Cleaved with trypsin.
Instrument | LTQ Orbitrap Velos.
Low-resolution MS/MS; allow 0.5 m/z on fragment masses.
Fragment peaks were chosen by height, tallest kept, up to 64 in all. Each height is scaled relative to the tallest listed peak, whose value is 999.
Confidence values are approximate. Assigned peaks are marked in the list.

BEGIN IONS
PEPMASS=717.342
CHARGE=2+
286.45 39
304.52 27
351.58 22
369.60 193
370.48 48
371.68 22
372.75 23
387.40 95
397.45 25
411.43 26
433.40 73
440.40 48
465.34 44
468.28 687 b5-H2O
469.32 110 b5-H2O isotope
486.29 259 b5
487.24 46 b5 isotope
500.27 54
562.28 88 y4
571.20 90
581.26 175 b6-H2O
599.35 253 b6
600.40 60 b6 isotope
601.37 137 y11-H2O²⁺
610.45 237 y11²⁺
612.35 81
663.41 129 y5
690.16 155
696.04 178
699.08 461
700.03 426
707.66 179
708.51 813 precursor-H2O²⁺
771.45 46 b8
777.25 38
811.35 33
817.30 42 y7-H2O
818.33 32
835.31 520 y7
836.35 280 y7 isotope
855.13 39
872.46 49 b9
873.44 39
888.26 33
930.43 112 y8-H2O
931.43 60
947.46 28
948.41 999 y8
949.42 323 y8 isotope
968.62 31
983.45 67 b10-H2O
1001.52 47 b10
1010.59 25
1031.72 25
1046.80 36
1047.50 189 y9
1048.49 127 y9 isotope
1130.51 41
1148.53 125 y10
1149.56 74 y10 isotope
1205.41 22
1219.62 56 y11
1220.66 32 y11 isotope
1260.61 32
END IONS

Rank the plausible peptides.
DVATVIDGTEEER
P(correct): 99%

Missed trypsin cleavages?
No site was missed.

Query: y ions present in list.
y4, y5, y7, y8, y9, y10 and y11.

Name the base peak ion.
At m/z 948.41 the ion is y8, which denotes the last 8 residues (IDGTEEER), charge 1+.